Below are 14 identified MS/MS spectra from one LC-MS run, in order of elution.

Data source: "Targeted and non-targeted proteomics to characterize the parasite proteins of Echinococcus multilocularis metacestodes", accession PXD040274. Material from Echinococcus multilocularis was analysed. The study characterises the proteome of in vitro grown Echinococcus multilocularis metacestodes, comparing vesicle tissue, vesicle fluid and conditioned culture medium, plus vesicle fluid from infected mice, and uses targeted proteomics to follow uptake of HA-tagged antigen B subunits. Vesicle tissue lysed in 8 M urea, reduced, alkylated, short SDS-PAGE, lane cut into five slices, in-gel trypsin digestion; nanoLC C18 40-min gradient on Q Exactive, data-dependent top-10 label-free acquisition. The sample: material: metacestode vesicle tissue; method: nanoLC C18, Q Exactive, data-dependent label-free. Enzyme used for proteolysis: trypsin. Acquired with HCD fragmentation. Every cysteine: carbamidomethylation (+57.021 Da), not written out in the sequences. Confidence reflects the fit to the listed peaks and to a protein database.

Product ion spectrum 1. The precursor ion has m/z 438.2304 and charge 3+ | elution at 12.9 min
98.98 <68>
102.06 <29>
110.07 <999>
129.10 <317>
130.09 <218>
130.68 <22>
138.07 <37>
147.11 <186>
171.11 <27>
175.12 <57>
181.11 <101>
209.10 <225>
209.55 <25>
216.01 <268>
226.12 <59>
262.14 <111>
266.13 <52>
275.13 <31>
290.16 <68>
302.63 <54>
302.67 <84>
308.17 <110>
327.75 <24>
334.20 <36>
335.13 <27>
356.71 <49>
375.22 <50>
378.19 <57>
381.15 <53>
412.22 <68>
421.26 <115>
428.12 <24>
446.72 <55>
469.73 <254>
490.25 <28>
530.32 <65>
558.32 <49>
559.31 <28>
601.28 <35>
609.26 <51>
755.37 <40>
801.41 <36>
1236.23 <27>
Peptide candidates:
1. HAVLHHQDIDK (prob. 99%)
Share of listed intensity explained: 77%
Source protein: 2-oxoglutarate dehydrogenase, mitochondrial (EmuJ_000429700, A0A068XXW5)
Organism: Echinococcus multilocularis
Explained peaks: 147.11 y1, 262.14 y2, 375.22 y3, 490.25 y4, 755.37 y6, 378.19 y6(2+), 446.72 y7(2+), 209.10 b2, 308.17 b3, 421.26 b4, 558.32 b5, 412.22 b7(2+), 469.73 b8(2+), 129.10 y1-H2O, 130.09 y1-NH3, 601.28 y5-NH3, 290.16 b3-H2O, 181.11 a2, 530.32 a5, 171.11 AV internal, 266.13 HQ internal, 275.13 HH internal, 381.15 HQD internal, 110.07 H immonium

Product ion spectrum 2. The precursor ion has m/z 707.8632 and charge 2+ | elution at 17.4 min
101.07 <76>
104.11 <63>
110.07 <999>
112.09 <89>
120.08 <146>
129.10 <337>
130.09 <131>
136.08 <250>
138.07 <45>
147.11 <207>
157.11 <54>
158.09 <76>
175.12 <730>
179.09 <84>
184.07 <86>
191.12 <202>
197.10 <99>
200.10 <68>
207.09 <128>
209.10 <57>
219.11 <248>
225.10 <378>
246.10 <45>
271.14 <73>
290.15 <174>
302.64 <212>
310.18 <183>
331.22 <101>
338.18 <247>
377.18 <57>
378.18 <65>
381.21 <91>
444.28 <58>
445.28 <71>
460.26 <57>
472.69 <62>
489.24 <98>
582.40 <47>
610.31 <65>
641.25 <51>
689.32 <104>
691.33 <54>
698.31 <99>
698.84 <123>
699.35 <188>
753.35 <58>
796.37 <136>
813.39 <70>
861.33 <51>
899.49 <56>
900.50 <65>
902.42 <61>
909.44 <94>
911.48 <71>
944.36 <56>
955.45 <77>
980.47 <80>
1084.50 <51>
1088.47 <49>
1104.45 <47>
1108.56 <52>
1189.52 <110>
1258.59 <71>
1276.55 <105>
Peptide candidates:
1. AFAQAISHEERR (prob. 99%)
Share of listed intensity explained: 60%
Source protein: protein-serine/threonine phosphatase (EmuJ_001102500, A0A068YJ16)
Organism: Echinococcus multilocularis
Explained peaks: 175.12 y1, 331.22 y2, 460.26 y3, 813.39 y6, 219.11 b2, 290.15 b3, 489.24 b5, 955.45 b9, 1084.50 b10, 157.11 y1-H2O, 158.09 y1-NH3, 796.37 y6-NH3, 909.44 y7-NH3, 980.47 y8-NH3, 1108.56 y9-NH3, 191.12 a2, 698.84 p-H2O(2+), 699.35 p-NH3(2+), 197.10 SH-CO internal, 200.10 AQ internal, 207.09 SH-H2O internal, 225.10 SH internal, 271.14 AQA internal, 338.18 ISH internal, 101.07 Q immonium, 110.07 H immonium, 112.09 R-NH3 immonium, 120.08 F immonium

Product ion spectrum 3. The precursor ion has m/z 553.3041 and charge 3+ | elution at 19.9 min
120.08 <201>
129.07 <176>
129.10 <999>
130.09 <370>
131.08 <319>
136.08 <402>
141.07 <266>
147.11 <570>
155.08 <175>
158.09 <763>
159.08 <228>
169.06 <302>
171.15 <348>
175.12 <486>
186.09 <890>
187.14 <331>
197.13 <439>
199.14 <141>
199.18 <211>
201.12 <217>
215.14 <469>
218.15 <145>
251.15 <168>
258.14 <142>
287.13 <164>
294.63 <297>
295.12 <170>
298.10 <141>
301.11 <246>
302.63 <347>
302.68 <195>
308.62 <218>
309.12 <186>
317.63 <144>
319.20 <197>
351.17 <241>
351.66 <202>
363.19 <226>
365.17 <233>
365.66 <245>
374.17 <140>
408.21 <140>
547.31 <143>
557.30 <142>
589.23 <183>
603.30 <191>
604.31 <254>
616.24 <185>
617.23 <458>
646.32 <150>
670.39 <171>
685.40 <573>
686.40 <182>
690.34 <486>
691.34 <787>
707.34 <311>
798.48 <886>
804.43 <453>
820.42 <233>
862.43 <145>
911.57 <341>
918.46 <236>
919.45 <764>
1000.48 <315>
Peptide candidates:
1. QAHCHLILGDRPIK (prob. 90%)
Share of listed intensity explained: 32%
Source protein: TraB domain containing protein (EmuJ_000834700, A0A068YEH0)
Organism: Echinococcus multilocularis
Explained peaks: 147.11 y1, 685.40 y6, 798.48 y7, 911.57 y8, 317.63 b5(2+), 374.17 b6(2+), 129.10 y1-H2O, 130.09 y1-NH3, 616.24 b5-H2O, 617.23 b5-NH3, 308.62 b5-H2O(2+), 309.12 b5-NH3(2+), 365.17 b6-H2O(2+), 365.66 b6-NH3(2+), 691.34 b12-NH3(2+)

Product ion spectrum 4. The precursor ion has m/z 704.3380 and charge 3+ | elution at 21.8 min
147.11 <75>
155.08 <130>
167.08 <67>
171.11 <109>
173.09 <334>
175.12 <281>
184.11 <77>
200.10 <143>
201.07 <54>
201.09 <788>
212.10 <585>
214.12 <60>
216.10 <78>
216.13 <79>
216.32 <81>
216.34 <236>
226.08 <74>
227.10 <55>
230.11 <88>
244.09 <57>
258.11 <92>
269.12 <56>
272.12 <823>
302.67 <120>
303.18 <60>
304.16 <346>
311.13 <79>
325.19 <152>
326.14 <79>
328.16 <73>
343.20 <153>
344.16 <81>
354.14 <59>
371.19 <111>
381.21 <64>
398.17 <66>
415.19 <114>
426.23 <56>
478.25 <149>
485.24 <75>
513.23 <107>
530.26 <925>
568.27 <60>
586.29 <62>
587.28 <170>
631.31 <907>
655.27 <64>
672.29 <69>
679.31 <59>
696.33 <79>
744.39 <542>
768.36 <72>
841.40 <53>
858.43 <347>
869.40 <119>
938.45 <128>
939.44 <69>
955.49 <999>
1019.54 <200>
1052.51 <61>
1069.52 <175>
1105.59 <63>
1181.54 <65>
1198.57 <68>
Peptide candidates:
1. AEAVNTQAQENPNITPEER (prob. 99%)
Share of listed intensity explained: 81%
Source protein: Thyroid hormone receptor interactor 10 (EmuJ_000125900, A0A087VYS2)
Organism: Echinococcus multilocularis
Explained peaks: 175.12 y1, 304.16 y2, 530.26 y4, 631.31 y5, 744.39 y6, 858.43 y7, 955.49 y8, 1069.52 y9, 1198.57 y10, 201.09 b2, 272.12 b3, 371.19 b4, 485.24 b5, 586.29 b6, 415.19 y3-H2O, 513.23 y4-NH3, 841.40 y7-NH3, 938.45 y8-NH3, 1052.51 y9-NH3, 1181.54 y10-NH3, 568.27 b6-H2O, 696.33 b7-H2O, 768.36 b8-NH3, 173.09 a2, 343.20 a4, 171.11 AV internal, 184.11 NP-CO internal, 200.10 QA internal, 212.10 NP internal, 214.12 VN internal, 216.10 NT internal, 226.08 EN-H2O internal, 227.10 PE internal, 230.11 TQ internal, 244.09 EN internal, 258.11 QE internal, 325.19 PNI internal, 326.14 NPN internal, 344.16 NTQ internal, 426.23 PNIT internal

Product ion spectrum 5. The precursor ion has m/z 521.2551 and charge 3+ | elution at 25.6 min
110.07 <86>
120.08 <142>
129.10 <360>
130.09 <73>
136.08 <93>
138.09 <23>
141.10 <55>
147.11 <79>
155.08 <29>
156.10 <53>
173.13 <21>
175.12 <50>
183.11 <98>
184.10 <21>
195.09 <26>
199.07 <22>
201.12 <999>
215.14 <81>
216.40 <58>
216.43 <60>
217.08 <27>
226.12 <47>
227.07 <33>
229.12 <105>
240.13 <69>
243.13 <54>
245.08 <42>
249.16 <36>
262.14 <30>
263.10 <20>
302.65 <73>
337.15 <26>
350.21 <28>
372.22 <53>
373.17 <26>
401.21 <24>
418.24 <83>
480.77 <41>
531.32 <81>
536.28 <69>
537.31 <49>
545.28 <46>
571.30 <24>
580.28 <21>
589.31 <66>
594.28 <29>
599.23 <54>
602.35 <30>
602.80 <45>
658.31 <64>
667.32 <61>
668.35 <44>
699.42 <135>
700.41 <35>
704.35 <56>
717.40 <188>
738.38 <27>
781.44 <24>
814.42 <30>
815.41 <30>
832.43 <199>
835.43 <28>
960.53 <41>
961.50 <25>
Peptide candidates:
1. DLEDEKDWIRDK (prob. 99%)
Share of listed intensity explained: 62%
Explained peaks: 147.11 y1, 262.14 y2, 418.24 y3, 531.32 y4, 717.40 y5, 832.43 y6, 960.53 y7, 480.77 y7(2+), 545.28 y8(2+), 602.80 y9(2+), 667.32 y10(2+), 229.12 b2, 129.10 y1-H2O, 130.09 y1-NH3, 401.21 y3-NH3, 814.42 y6-H2O, 815.41 y6-NH3, 536.28 y8-H2O(2+), 594.28 y9-NH3(2+), 658.31 y10-H2O(2+), 201.12 a2, 215.14 LE-CO internal, 217.08 ED-CO internal, 227.07 ED-H2O internal, 243.13 LE internal, 245.08 ED internal, 373.17 DEK internal, 571.30 DWIR internal

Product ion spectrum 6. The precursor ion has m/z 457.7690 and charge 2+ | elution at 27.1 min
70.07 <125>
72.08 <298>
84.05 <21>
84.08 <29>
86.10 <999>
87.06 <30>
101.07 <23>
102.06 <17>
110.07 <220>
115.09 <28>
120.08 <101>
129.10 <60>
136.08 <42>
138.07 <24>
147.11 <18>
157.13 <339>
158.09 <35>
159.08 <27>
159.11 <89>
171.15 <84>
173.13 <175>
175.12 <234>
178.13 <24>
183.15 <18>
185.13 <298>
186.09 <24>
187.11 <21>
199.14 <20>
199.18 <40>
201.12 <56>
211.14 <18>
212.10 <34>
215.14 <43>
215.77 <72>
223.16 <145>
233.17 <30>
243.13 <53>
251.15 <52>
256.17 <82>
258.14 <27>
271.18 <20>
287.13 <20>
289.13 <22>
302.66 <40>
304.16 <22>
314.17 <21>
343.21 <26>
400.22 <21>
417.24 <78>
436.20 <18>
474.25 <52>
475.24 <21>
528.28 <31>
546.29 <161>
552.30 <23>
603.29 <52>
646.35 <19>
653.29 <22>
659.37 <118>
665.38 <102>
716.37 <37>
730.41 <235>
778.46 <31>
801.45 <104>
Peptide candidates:
1. LAALELER (prob. 99%)
Share of listed intensity explained: 55%
Source protein: Huntingtin interacting protein 1 (EmuJ_000728100, A0A068Y8Z2)
Organism: Echinococcus multilocularis
Explained peaks: 175.12 y1, 304.16 y2, 417.24 y3, 546.29 y4, 659.37 y5, 730.41 y6, 801.45 y7, 185.13 b2, 256.17 b3, 158.09 y1-NH3, 287.13 y2-NH3, 400.22 y3-NH3, 528.28 y4-H2O, 157.13 a2, 215.14 LE-CO internal, 243.13 LE internal, 314.17 ALE internal, 84.05 E-H2O immonium, 86.10 L/I immonium, 102.06 E immonium
Probable second peptide in the scan: SLIEMPAR [z=2] - 201.12 b2, 343.21 y3, 474.25 y4, 603.29 y5, 716.37 y6

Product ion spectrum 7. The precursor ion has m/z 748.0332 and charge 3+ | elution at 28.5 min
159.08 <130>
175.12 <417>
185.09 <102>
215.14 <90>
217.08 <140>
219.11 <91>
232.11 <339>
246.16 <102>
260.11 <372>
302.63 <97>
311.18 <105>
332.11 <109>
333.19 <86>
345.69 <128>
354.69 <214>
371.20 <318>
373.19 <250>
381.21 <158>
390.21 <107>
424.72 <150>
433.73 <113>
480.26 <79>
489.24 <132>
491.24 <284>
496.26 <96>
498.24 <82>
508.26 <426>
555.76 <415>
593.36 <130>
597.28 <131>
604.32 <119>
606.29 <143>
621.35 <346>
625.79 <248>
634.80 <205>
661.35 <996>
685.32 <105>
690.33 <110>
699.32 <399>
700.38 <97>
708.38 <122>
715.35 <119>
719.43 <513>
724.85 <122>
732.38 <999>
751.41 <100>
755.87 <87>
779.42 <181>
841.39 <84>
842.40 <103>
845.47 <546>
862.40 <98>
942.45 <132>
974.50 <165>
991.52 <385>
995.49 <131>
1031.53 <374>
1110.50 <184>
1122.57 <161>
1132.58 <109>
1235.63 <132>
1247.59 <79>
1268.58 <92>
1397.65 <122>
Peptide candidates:
1. RVDHISASEDTGELAGLNMAR (prob. 99%)
Share of listed intensity explained: 70%
Source protein: Apoptosis inducing factor 1 mitochondrial (EmuJ_000069410, A0A087VXF2)
Organism: Echinococcus multilocularis
Explained peaks: 175.12 y1, 246.16 y2, 491.24 y4, 604.32 y5, 661.35 y6, 732.38 y7, 845.47 y8, 974.50 y9, 1031.53 y10, 1132.58 y11, 1247.59 y12, 371.20 b3, 508.26 b4, 621.35 b5, 311.18 b5(2+), 708.38 b6, 354.69 b6(2+), 779.42 b7, 390.21 b7(2+), 433.73 b8(2+), 995.49 b9, 498.24 b9(2+), 1110.50 b10, 555.76 b10(2+), 606.29 b11(2+), 1268.58 b12, 634.80 b12(2+), 699.32 b13(2+), 755.87 b14(2+), 715.35 y7-NH3, 345.69 b6-H2O(2+), 381.21 b7-H2O(2+), 424.72 b8-H2O(2+), 489.24 b9-H2O(2+), 597.28 b11-H2O(2+), 625.79 b12-H2O(2+), 159.08 SA internal, 217.08 SE internal, 332.11 SED internal

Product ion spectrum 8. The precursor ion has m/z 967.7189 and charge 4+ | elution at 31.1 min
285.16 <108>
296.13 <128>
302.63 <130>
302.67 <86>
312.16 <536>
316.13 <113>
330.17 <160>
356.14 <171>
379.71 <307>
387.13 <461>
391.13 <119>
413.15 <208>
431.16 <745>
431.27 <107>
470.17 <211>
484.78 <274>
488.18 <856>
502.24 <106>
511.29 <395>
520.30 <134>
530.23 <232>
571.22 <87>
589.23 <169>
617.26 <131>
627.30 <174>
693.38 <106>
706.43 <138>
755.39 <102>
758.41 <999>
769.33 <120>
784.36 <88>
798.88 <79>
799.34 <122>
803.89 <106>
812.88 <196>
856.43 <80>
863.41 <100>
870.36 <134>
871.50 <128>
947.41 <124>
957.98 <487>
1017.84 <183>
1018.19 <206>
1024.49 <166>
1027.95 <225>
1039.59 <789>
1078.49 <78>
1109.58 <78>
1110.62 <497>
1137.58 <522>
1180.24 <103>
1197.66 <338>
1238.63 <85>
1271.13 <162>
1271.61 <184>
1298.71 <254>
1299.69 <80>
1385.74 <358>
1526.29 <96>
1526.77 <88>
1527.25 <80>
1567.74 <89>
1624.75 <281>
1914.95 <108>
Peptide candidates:
1. EVTPCETPPSTKPEESALPMSDVSTSAAPLPTEQKR (prob. 90%)
Share of listed intensity explained: 67%
Source protein: Dihydrolipoyllysine-residue succinyltransferase component of 2-oxoglutarate dehydrogenase complex, mitochondrial (EmuJ_000851500, A0A068YCB5)
Organism: Echinococcus multilocularis
Explained peaks: 431.27 y3, 758.41 y6, 379.71 y6(2+), 871.50 y7, 484.78 y8(2+), 1039.59 y9, 520.30 y9(2+), 1110.62 y10, 1197.66 y11, 1298.71 y12, 1385.74 y13, 693.38 y13(2+), 1914.95 y18, 957.98 y18(2+), 1271.13 y24(2+), 1526.29 y29(2+), 1017.84 y29(3+), 1180.24 y33(3+), 330.17 b3, 511.29 y9-H2O(2+), 312.16 b3-H2O, 799.34 b7-H2O, 316.13 PMS internal, 356.14 PEE internal, 387.13 PCE internal, 391.13 CET internal, 431.16 PMSD internal, 488.18 TPCE internal, 530.23 PMSDV internal, 617.26 PMSDVS internal, 627.30 PEESAL internal

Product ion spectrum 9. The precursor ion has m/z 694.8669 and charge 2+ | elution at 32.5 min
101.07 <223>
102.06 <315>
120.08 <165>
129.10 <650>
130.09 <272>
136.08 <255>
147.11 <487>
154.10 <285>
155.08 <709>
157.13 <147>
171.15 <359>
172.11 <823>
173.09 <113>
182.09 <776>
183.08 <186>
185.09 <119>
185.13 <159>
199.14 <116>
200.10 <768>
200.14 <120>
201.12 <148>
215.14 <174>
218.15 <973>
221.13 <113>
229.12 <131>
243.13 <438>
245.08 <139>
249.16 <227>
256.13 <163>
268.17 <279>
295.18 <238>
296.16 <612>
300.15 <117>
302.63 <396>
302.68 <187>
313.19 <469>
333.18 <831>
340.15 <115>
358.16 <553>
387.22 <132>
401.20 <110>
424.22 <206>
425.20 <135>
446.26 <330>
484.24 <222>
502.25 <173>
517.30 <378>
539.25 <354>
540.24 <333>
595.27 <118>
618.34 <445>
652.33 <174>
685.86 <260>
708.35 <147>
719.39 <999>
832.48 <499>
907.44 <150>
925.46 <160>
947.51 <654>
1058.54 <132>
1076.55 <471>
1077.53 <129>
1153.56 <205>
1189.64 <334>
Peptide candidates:
1. QALEDITTAIDAK (prob. 99%)
Share of listed intensity explained: 82%
Source protein: T-complex protein 1 subunit gamma (EmuJ_000872100, A0A068YCU0)
Organism: Echinococcus multilocularis
Explained peaks: 147.11 y1, 218.15 y2, 333.18 y3, 446.26 y4, 517.30 y5, 618.34 y6, 719.39 y7, 832.48 y8, 947.51 y9, 1076.55 y10, 1189.64 y11, 200.10 b2, 313.19 b3, 129.10 y1-H2O, 130.09 y1-NH3, 200.14 y2-H2O, 201.12 y2-NH3, 1058.54 y10-H2O, 182.09 b2-H2O, 183.08 b2-NH3, 295.18 b3-H2O, 296.16 b3-NH3, 424.22 b4-H2O, 425.20 b4-NH3, 539.25 b5-H2O, 540.24 b5-NH3, 652.33 b6-H2O, 925.46 b9-H2O, 1153.56 b11-H2O, 101.07 a1, 172.11 a2, 685.86 p-H2O(2+), 155.08 TA-H2O internal, 157.13 AL-CO internal, 173.09 TA internal, 185.13 AL internal, 215.14 IT internal, 229.12 DI internal, 243.13 LE internal, 245.08 ED internal, 300.15 AID internal, 340.15 LED-H2O internal, 358.16 LED internal, 387.22 ITTA internal, 102.06 E immonium

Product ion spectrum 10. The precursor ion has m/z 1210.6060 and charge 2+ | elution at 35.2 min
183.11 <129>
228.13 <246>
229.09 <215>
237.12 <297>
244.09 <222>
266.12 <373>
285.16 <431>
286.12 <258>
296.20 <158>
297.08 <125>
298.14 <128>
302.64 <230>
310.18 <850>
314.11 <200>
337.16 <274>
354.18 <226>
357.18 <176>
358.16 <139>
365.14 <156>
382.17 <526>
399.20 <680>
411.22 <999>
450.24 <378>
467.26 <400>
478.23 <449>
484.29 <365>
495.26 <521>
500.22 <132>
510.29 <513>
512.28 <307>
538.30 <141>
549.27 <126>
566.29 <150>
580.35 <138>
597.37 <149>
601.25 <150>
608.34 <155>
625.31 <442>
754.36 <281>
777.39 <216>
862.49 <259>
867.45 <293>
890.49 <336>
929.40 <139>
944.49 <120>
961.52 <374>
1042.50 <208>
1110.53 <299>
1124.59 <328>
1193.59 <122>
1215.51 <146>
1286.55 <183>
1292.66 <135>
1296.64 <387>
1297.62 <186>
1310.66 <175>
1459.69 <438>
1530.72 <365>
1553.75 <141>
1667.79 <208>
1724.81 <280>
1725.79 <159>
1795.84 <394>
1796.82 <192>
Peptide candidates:
1. LNNGLIAGHAYSVNELEDVTYK (prob. 99%)
Share of listed intensity explained: 72%
Source protein: Calpain (EmuJ_000719700, A0A068YBR8)
Organism: Echinococcus multilocularis
Explained peaks: 310.18 y2, 411.22 y3, 510.29 y4, 625.31 y5, 754.36 y6, 867.45 y7, 1110.53 y9, 1296.64 y11, 1459.69 y12, 1530.72 y13, 1667.79 y14, 1724.81 y15, 1795.84 y16, 228.13 b2, 399.20 b4, 512.28 b5, 890.49 b9, 961.52 b10, 1124.59 b11, 1310.66 b13, 1553.75 b15, 777.39 b15(2+), 382.17 b4-NH3, 495.26 b5-NH3, 608.34 b6-NH3, 944.49 b10-NH3, 1193.59 b12-H2O, 1292.66 b13-H2O, 484.29 a5, 862.49 a9, 229.09 NN internal, 244.09 NE internal, 266.12 AGH internal, 285.16 NGL internal, 286.12 NNG internal, 337.16 AGHA internal, 357.18 NEL internal, 358.16 LED internal

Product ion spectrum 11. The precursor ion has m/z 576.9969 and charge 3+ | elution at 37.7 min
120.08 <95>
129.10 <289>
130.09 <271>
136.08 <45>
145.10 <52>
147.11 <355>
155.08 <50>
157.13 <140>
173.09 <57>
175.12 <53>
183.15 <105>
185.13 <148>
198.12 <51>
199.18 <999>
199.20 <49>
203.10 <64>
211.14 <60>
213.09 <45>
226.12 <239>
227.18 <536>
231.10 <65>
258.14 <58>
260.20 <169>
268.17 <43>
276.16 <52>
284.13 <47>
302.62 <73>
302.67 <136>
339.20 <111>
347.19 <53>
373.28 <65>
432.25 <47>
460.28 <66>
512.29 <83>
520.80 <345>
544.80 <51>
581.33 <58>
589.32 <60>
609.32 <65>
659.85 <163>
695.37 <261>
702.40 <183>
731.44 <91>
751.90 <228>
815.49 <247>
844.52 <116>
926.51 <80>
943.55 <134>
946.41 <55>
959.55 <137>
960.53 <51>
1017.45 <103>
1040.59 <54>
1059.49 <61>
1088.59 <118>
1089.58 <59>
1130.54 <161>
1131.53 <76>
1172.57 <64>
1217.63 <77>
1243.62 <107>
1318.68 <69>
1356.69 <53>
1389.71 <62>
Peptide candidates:
1. LLIATEEDLSRDILK (prob. 99%)
Share of listed intensity explained: 59%
Source protein: Zinc finger protein ZPR1 (EmuJ_001174200, A0A068XU65)
Organism: Echinococcus multilocularis
Explained peaks: 147.11 y1, 260.20 y2, 373.28 y3, 731.44 y6, 844.52 y7, 959.55 y8, 1088.59 y9, 544.80 y9(2+), 1217.63 y10, 609.32 y10(2+), 1318.68 y11, 659.85 y11(2+), 1389.71 y12, 695.37 y12(2+), 751.90 y13(2+), 227.18 b2, 1356.69 b12, 129.10 y1-H2O, 130.09 y1-NH3, 199.18 a2, 145.10 AT-CO internal, 155.08 AT-H2O internal, 157.13 IA-CO internal, 173.09 AT internal, 185.13 IA internal, 203.10 TE-CO internal, 213.09 TE-H2O internal, 231.10 TE internal
Probable second peptide in the scan: LPQILELAEK [z=2] - 211.14 b2, 276.16 y2, 339.20 b3, 347.19 y3, 460.28 y4, 589.32 y5, 702.40 y6, 815.49 y7, 943.55 y8, 1040.59 y9

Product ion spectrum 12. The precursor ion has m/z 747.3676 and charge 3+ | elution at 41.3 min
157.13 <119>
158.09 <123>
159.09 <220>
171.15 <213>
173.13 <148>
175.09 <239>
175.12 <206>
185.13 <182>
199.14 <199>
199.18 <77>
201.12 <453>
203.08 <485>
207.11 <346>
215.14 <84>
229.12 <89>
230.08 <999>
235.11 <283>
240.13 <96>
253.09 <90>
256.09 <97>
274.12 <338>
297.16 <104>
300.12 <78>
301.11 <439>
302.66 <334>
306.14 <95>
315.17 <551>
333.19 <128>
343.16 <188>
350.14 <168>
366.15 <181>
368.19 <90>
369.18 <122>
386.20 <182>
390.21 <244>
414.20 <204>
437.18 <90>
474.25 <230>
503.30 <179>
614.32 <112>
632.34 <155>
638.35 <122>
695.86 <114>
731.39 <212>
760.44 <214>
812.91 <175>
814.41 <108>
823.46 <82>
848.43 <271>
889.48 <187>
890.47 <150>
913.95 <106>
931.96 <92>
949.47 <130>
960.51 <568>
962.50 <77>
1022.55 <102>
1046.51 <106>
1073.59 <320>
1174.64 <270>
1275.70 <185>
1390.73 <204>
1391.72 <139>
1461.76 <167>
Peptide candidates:
1. GGDIAMAYADTTLAEKELGWK (prob. 99%)
Share of listed intensity explained: 73%
Source protein: UDP-glucose 4-epimerase (EmuJ_000984800, A0A068YIL7)
Organism: Echinococcus multilocularis
Explained peaks: 333.19 y2, 390.21 y3, 503.30 y4, 632.34 y5, 760.44 y6, 889.48 y7, 960.51 y8, 1073.59 y9, 1174.64 y10, 1275.70 y11, 638.35 y11(2+), 1390.73 y12, 695.86 y12(2+), 1461.76 y13, 731.39 y13(2+), 812.91 y14(2+), 848.43 y15(2+), 913.95 y16(2+), 949.47 y17(2+), 230.08 b3, 343.16 b4, 414.20 b5, 614.32 y5-H2O, 315.17 a4, 386.20 a5, 157.13 IA-CO internal, 175.09 AM-CO internal, 185.13 IA internal, 201.12 DI-CO internal, 203.08 AM internal, 207.11 AY-CO internal, 215.14 TL internal, 229.12 DI internal, 235.11 AY internal, 274.12 AMA internal, 306.14 AYA internal, 350.14 YAD internal, 366.15 MAY internal, 437.18 AMAY internal, 159.09 W immonium

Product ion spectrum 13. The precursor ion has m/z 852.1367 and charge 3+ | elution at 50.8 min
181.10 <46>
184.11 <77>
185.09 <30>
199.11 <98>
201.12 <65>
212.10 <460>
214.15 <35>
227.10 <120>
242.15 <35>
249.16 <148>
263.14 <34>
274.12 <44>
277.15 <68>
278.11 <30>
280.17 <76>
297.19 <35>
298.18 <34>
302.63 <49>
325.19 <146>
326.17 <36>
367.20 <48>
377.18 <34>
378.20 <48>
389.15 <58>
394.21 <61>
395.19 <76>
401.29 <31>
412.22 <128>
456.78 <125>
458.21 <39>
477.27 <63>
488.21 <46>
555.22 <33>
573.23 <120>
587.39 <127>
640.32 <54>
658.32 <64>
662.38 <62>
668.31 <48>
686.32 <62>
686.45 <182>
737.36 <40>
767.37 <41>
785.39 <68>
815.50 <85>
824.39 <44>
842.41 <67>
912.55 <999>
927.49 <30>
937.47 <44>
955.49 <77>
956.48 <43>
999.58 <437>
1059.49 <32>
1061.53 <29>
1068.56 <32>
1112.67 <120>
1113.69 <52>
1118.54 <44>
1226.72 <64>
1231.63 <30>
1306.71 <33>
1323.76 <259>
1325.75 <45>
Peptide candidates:
1. LYPTVCDLVGLPNLSPEVSVLLR (prob. 99%)
Share of listed intensity explained: 76%
Source protein: Brefeldin A inhibited guanine (EmuJ_000708200, A0A068Y4W7)
Organism: Echinococcus multilocularis
Explained peaks: 401.29 y3, 587.39 y5, 686.45 y6, 815.50 y7, 912.55 y8, 456.78 y8(2+), 999.58 y9, 1112.67 y10, 1226.72 y11, 1323.76 y12, 662.38 y12(2+), 277.15 b2, 1061.53 b9, 1118.54 b10, 1231.63 b11, 1306.71 y12-NH3, 249.16 a2, 181.10 PT-H2O internal, 184.11 PN-CO internal, 185.09 SP internal, 199.11 PT internal, 201.12 TV internal, 212.10 PN internal, 227.10 PE internal, 280.17 PTV-H2O internal, 298.18 PTV internal, 325.19 LPN internal, 326.17 PEV internal, 389.15 CDL internal, 412.22 PNLS internal, 458.21 PTVC internal, 488.21 VCDL internal, 573.23 PTVCD internal, 686.32 PTVCDL internal

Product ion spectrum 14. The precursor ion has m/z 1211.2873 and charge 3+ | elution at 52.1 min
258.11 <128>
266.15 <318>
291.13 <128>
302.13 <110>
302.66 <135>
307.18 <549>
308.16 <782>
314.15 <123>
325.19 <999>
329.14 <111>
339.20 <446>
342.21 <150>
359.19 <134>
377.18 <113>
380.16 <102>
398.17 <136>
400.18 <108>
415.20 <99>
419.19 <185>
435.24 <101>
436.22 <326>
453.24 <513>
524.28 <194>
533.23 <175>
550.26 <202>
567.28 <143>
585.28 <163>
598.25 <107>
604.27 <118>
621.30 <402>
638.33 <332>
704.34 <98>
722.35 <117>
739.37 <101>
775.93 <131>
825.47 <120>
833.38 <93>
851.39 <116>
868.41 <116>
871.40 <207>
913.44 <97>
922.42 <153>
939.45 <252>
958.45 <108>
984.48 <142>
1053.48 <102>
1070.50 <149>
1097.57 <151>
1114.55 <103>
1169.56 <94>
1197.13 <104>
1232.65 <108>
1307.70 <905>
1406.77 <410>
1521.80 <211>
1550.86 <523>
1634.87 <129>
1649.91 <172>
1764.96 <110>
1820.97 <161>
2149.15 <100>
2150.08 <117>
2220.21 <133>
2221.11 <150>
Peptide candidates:
1. NPLQNATEAMVAAQEWLDVPLLIRPEEMIDPK (prob. 90%)
Share of listed intensity explained: 61%
Source protein: Filamin (EmuJ_000859700, A0A068YFL8)
Organism: Echinococcus multilocularis
Explained peaks: 359.19 y3, 958.45 y8, 1114.55 y9, 1550.86 y13, 775.93 y13(2+), 1649.91 y14, 825.47 y14(2+), 1764.96 y15, 325.19 b3, 453.24 b4, 567.28 b5, 638.33 b6, 739.37 b7, 868.41 b8, 939.45 b9, 1070.50 b10, 1169.56 b11, 307.18 b3-H2O, 308.16 b3-NH3, 435.24 b4-H2O, 436.22 b4-NH3, 550.26 b5-NH3, 621.30 b6-NH3, 722.35 b7-NH3, 851.39 b8-NH3, 922.42 b9-NH3, 1053.48 b10-NH3, 258.11 QE internal, 314.15 QNA internal, 329.14 AQE internal, 339.20 PLQ internal, 400.18 AAQE internal, 415.20 WLD internal, 524.28 PLQNA internal